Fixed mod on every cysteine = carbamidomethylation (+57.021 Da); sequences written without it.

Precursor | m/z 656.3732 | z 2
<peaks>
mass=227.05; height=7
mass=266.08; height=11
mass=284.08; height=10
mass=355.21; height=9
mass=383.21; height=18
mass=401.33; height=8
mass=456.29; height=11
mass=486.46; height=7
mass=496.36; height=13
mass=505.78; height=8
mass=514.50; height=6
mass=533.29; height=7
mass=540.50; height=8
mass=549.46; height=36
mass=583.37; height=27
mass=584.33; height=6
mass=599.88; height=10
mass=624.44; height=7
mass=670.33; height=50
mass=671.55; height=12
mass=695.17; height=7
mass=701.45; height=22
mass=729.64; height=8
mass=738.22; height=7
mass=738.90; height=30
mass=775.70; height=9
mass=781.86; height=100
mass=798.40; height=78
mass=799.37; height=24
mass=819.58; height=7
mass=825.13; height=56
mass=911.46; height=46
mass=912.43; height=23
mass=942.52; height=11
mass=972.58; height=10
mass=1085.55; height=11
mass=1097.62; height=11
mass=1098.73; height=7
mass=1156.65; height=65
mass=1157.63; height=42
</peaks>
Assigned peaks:
227.05  y2
284.08  b3-H2O
383.21  b4-H2O
401.33  b4
456.29  y8 2+
496.36  y4 or b5-H2O
505.78  y9 2+
514.50  b5
540.50  y10-H2O 2+
549.46  y10 2+
583.37  y5
584.33  y5 M+1
599.88  y11 2+
624.44  b6-H2O
670.33  y6
798.40  y7
911.46  y8
912.43  y8 M+1
972.58  b9
1085.55  b10
1097.62  y10
1098.73  y10 M+1
1156.65  b11
1157.63  b11 M+1
Possible sequences:
#1 LTSVIQSSRLAH | 99%
Molecular formula: C56H98N18O18; Calculated monoisotopic mass: 1310.7306 Da; Bond coverage: 10 of 11; Observed mass: 1310.732 Da; Order not shown by the fragments: S8-R9

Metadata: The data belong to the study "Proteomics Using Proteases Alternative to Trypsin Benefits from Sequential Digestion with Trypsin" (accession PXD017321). The sample under study is from Schizosaccharomyces pombe OY26. Conditions of this sample: strain: oy26; material: whole cell lysate; extract: in-gel digest with GluC. Cleavage enzyme: Glu-C. Acquisition: CID on LTQ Orbitrap Elite. Fragments were measured at unit resolution, so match them within 0.5 m/z.